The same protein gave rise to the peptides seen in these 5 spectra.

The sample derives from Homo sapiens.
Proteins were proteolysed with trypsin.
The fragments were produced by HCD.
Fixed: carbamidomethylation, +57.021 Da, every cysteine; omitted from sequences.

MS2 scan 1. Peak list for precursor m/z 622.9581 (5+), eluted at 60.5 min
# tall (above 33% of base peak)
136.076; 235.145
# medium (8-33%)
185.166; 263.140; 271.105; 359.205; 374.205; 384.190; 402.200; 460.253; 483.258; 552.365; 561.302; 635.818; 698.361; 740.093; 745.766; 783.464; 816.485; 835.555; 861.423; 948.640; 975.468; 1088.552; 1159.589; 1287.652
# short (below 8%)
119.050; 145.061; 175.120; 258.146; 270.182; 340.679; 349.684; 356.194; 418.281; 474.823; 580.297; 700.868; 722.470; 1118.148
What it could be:
1. VYSGSGLVLPARVKGLIIQALNYHTTPSR, almost certain, 99%
Ion assignments:
| m/z | ion |
|---|---|
| 136.076 | imm(Y) |
| 145.061 | int SG |
| 175.120 | y(1) |
| 235.145 | a(2) |
| 258.146 | int SGL |
| 263.140 | b(2) |
| 270.182 | int GLV |
| 340.679 | y(6)-H2O++ |
| 349.684 | y(6)++ |
| 359.205 | y(3) |
| 460.253 | y(4) |
| 552.365 | int PARVK |
| 561.302 | y(5) |
| 580.297 | y(10)++ |
| 635.818 | y(11)-NH3++ |
| 698.361 | y(6) |
| 700.868 | y(12)++ |
| 745.766 | y(20)+++ |
| 783.464 | y(21)+++ |
| 816.485 | y(22)+++ |
| 861.423 | y(7) |
| 975.468 | y(8) |
| 1088.552 | y(9) |
| 1118.148 | y(20)++ |
| 1159.589 | y(10) |
| 1287.652 | y(11) |

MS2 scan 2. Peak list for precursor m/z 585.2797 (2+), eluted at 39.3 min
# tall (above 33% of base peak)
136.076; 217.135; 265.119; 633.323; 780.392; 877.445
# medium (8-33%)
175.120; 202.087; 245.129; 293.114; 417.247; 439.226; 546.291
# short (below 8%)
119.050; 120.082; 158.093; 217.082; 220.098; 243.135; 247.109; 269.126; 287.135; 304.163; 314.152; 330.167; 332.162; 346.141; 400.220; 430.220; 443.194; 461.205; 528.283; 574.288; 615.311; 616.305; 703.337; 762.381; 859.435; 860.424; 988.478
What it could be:
1. YEPFSEIER, almost certain, 99%
Ion assignments:
| m/z | ion |
|---|---|
| 120.082 | imm(F) |
| 136.076 | imm(Y) |
| 158.093 | y(1)-NH3 |
| 175.120 | y(1) |
| 217.082 | int SE |
| 217.135 | int PF-CO |
| 243.135 | int EI |
| 245.129 | int PF |
| 265.119 | a(2) |
| 287.135 | y(2)-NH3 |
| 293.114 | b(2) |
| 304.163 | y(2) |
| 314.152 | int PFS-H2O |
| 330.167 | int SEI |
| 332.162 | int PFS |
| 400.220 | y(3)-NH3 |
| 417.247 | y(3) |
| 430.220 | y(7)-H2O++ |
| 439.226 | y(7)++ |
| 461.205 | int EPFS |
| 528.283 | y(4)-H2O |
| 546.291 | y(4) |
| 574.288 | int PFSEI |
| 615.311 | y(5)-H2O |
| 633.323 | y(5) |
| 703.337 | int PFSEIE |
| 762.381 | y(6)-H2O |
| 780.392 | y(6) |
| 859.435 | y(7)-H2O |
| 860.424 | y(7)-NH3 |
| 877.445 | y(7) |
| 988.478 | y(8)-H2O |

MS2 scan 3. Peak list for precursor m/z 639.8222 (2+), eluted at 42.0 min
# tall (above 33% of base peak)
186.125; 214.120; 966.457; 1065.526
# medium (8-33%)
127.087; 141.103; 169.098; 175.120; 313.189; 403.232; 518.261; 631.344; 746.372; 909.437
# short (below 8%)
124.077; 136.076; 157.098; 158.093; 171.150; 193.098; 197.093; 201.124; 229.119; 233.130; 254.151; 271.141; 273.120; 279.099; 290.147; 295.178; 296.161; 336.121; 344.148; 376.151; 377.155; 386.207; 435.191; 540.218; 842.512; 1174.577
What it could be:
1. NVVGYDLDLDR, almost certain, 99%
Ion assignments:
| m/z | ion |
|---|---|
| 136.076 | imm(Y) |
| 157.098 | int VG |
| 158.093 | y(1)-NH3 |
| 175.120 | y(1) |
| 186.125 | a(2) |
| 197.093 | b(2)-NH3 |
| 201.124 | int DL-CO |
| 214.120 | b(2) |
| 229.119 | int DL |
| 273.120 | y(2)-NH3 |
| 279.099 | int YD |
| 290.147 | y(2) |
| 295.178 | b(3)-H2O |
| 296.161 | b(3)-NH3 |
| 313.189 | b(3) |
| 336.121 | int GYD |
| 344.148 | int DLD |
| 386.207 | y(3)-NH3 |
| 403.232 | y(3) |
| 435.191 | int VGYD |
| 518.261 | y(4) |
| 631.344 | y(5) |
| 746.372 | y(6) |
| 909.437 | y(7) |
| 966.457 | y(8) |
| 1065.526 | y(9) |

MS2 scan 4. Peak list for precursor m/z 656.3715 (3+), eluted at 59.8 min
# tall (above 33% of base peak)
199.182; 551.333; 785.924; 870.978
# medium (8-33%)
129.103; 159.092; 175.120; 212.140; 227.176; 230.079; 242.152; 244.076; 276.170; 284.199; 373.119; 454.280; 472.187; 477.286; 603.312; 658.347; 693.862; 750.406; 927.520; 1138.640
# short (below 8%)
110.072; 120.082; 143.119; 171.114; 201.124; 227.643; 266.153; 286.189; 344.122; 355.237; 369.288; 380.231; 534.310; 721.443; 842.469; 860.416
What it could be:
1. LLGLALAWLRQEPTTER, highly likely, 90%
Ion assignments:
| m/z | ion |
|---|---|
| 143.119 | int LG-CO |
| 159.092 | imm(W) |
| 171.114 | int LG |
| 175.120 | y(1) |
| 199.182 | a(2) |
| 227.176 | b(2) |
| 242.152 | int GLA |
| 284.199 | b(3) |
| 355.237 | int LGLA |
| 603.312 | y(5) |
| 658.347 | y(10)++ |
| 693.862 | y(11)++ |
| 750.406 | y(12)++ |
| 785.924 | y(13)++ |
| 842.469 | y(14)++ |
| 860.416 | y(7) |
| 870.978 | y(15)++ |
| 927.520 | y(16)++ |

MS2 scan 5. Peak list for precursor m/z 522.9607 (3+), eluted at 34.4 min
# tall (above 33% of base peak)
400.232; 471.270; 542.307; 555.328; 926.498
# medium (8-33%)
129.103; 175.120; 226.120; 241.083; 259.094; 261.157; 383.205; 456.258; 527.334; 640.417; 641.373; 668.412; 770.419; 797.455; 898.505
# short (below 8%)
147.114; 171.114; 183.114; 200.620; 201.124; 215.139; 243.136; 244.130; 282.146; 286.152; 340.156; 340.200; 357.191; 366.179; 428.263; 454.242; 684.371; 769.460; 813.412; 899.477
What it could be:
1. AREVVIEEVAAPQR, almost certain, 99%
Ion assignments:
| m/z | ion |
|---|---|
| 171.114 | int VA |
| 175.120 | y(1) |
| 200.620 | y(3)++ |
| 215.139 | int IE-CO |
| 226.120 | int PQ |
| 241.083 | int EE-H2O |
| 243.136 | int IE |
| 259.094 | int EE |
| 286.152 | y(2)-NH3 |
| 357.191 | b(3) |
| 383.205 | y(3)-NH3 |
| 400.232 | y(3) |
| 428.263 | a(4) |
| 454.242 | y(4)-NH3 |
| 456.258 | b(4) |
| 471.270 | y(4) |
| 527.334 | a(5) |
| 542.307 | y(5) |
| 555.328 | b(5) |
| 640.417 | a(6) |
| 641.373 | y(6) |
| 668.412 | b(6) |
| 769.460 | a(7) |
| 770.419 | y(7) |
| 797.455 | b(7) |
| 898.505 | a(8) |
| 926.498 | b(8) |

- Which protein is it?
  Kelch-like protein 34 (KLHL34, Q8N239).

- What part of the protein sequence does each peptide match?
  LLGLALAWLRQEPTTER (196-212), VYSGSGLVLPARVKGLIIQALNYHTTPSR (236-264), AREVVIEEVAAPQR (290-303), YEPFSEIER (535-543), NVVGYDLDLDR (591-601).

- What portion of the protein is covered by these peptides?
  The protein has 644 residues and they cover 80 of them (12%).